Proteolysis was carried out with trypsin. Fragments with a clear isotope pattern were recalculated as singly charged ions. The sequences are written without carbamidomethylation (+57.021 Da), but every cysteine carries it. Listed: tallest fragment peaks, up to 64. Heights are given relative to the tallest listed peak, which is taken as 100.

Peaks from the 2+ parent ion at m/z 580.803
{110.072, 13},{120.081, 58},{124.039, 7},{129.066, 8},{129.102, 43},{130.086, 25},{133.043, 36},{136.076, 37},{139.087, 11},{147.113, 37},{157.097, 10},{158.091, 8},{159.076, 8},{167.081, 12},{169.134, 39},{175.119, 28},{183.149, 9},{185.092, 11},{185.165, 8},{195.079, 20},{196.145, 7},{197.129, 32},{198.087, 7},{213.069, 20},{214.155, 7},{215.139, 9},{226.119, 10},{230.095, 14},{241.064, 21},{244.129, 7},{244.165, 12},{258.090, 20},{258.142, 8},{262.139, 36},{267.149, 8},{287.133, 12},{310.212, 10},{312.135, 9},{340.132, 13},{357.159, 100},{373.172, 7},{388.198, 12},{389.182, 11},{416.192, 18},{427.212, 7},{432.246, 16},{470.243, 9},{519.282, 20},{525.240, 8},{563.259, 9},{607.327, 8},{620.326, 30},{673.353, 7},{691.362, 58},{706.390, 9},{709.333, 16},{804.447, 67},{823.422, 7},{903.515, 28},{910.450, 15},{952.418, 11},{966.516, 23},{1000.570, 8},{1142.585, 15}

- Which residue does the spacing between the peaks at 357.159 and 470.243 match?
  The residue mass of leucine or isoleucine (L/I) is 113.084, which matches the gap of 113.084.

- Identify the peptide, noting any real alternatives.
  CPVLATSGLDK, probability 0.99

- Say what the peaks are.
  129.10: y1-H2O+
130.09: y1-NH3+
133.04: a1+
147.11: y1+
169.13: int(PV-CO)
197.13: int(PV)
230.10: a2+
244.13: y2-H2O+
258.09: b2+
262.14: y2+
310.21: int(PVL)
357.16: b3+
373.17: int(SGLD)
432.25: y4+
470.24: b4+
519.28: y5+
620.33: y6+
673.35: y7-H2O+
691.36: y7+
804.45: y8+
903.52: y9+
1000.57: y10+

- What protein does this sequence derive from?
  DDB1- and CUL4-associated factor 8 isoform X1 (LOC118265407, A0A9R0EB43, Spodoptera frugiperda), residues 636 to 646; number of other genes with the same peptide: 1.